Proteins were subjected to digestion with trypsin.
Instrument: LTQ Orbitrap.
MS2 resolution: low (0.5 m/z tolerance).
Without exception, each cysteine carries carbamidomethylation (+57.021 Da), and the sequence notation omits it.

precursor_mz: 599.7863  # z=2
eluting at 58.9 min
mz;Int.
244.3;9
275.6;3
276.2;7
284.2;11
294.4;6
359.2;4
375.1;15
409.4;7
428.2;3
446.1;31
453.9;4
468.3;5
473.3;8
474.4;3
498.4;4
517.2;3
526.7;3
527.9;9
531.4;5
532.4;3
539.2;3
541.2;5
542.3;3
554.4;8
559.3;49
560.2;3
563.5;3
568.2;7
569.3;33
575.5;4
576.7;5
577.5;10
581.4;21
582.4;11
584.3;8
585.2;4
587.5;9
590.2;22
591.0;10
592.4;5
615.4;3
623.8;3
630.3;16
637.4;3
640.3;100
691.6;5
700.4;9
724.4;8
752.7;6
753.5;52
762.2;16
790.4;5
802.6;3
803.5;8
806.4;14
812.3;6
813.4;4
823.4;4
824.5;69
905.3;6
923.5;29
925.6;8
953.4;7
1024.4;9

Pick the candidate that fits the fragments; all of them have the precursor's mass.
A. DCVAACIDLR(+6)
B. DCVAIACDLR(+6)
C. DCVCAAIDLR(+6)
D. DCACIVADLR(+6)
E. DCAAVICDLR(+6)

Answer: B (DCVAIACDLR(+6)). b and y ions matched in the spectrum: 12 for A, 15 for B, 9 for C, 7 for D and 10 for E.

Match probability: 0.99
Annotation:
* 375.1 = b3
* 409.4 = y3
* 428.2 = b4-H2O
* 446.1 = b4
* 541.2 = b5-H2O
* 559.3 = b5
* 560.2 = b5+i
* 569.3 = y4
* 630.3 = b6
* 640.3 = y5
* 753.5 = y6
* 790.4 = b7
* 806.4 = y7-H2O
* 824.5 = y7
* 905.3 = b8
* 923.5 = y8